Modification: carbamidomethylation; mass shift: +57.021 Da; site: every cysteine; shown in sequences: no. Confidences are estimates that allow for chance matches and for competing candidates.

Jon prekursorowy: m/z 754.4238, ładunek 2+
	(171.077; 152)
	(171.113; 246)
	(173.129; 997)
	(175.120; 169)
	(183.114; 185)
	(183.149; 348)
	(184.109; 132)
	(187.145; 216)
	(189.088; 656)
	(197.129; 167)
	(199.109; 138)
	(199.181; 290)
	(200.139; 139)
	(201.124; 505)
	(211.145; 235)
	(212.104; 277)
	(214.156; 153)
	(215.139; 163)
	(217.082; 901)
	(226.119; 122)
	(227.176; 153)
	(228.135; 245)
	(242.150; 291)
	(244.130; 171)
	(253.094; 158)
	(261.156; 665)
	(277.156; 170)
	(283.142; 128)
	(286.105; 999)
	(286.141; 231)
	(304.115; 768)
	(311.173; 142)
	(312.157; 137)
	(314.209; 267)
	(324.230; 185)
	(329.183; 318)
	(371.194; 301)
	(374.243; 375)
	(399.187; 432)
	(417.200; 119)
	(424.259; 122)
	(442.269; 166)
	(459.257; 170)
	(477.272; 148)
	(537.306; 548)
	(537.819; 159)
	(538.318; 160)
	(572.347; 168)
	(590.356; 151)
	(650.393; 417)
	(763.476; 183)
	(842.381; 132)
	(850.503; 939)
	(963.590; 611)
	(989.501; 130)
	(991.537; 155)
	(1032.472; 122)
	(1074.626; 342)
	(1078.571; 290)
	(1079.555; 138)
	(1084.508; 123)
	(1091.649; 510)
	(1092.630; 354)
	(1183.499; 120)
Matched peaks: 261.156: y2 +NK, 374.243: y3 +I, 537.306: y4 +Y, 650.393: y5 +L, 763.476: y6 +I, 850.503: y7 +S, 963.590: y8 +I, 1091.649: y9 +Q, 217.082: b2 +SE, 304.115: b3 +S, 417.200: b4 +I, 244.130: y2-NH3, 1074.626: y9-NH3, 537.819: y9-NH3++, 286.105: b3-H2O, 399.187: b4-H2O, 189.088: a2, 173.129: internal SI-CO, 183.114: internal SI-H2O, 199.181: internal IL-CO, 200.139: internal IN-CO, 201.124: internal SI, 214.156: internal IQ-CO, 227.176: internal IL, 228.135: internal IN, 242.150: internal IQ, 277.156: internal LY, 311.173: internal SIQ-H2O, 314.209: internal ISI, 329.183: internal SIQ, 442.269: internal SIQI, 477.272: internal SILY, 538.318: y9-NH3++ iso1
Proposed sequence: SESIQISILYINK
P(correct): 99%
Modifications: none | Chemical formula: C68H114N16O22 | Theoretical neutral mass: 1506.8294 Da | Precursor mass error: +2.4 ppm | Intensity explained: 70% | Bonds covered: 10 of 12 | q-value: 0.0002

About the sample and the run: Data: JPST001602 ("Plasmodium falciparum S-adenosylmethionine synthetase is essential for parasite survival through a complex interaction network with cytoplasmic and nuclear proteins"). The sample: organism: Plasmodium falciparum; strain: NF54; extract: streptavidin pull-down of biotinylated proteins; method: nanoLC-MS/MS Orbitrap Exploris 480 DDA positive mode. Peptides were generated by digestion with trypsin. Peptides were fragmented with HCD.